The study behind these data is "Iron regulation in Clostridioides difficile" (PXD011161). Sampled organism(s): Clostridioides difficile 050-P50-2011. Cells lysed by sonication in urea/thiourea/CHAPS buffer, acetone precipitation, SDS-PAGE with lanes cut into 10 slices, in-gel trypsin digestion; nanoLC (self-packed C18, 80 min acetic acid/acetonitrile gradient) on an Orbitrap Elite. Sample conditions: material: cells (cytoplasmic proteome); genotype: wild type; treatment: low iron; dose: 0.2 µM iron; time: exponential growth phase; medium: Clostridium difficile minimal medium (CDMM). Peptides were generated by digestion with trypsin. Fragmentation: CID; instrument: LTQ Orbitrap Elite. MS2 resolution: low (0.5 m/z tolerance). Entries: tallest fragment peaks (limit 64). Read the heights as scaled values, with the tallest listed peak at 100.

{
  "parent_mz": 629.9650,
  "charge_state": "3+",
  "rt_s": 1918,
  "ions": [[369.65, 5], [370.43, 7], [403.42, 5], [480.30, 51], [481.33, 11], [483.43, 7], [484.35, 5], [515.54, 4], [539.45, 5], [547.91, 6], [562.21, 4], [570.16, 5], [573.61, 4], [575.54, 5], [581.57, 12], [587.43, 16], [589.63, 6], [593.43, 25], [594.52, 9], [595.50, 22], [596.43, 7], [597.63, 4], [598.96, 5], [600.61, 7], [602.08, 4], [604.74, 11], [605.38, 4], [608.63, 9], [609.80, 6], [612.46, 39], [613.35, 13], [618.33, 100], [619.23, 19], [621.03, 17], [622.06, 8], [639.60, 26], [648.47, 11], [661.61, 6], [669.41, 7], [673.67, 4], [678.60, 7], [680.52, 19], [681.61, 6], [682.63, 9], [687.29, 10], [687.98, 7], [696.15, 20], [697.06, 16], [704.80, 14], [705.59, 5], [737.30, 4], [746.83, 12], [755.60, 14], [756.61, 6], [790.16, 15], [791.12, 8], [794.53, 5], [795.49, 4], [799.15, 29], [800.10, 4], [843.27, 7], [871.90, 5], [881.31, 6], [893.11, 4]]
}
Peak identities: 593.43: y5; 680.52: y6 +S; 483.43: y9²⁺ +NGN; 669.41: y12²⁺ +KDE; 755.60: y14²⁺ +TA; 799.15: y15²⁺ +S; 604.74: b12²⁺; 648.47: b13²⁺ +S; 480.30: y4 or b5; 696.15: b14-H2O²⁺ or y13-H2O²⁺; 704.80: b14²⁺ or y13²⁺; 594.52: y5 iso1; 681.61: y6 iso1
Sequences that fit:
#1 AGYSTAKDENGNSIYAAR | firm, 99%
PTMs: none; Formula: C79H122N24O30; Monoisotopic mass: 1886.8759 Da; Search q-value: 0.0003; Neutral mass: 1886.873 Da; Residues whose order the peaks leave open: A1-Y3, T5-A6, K7-E9, N10-N12, I14-R18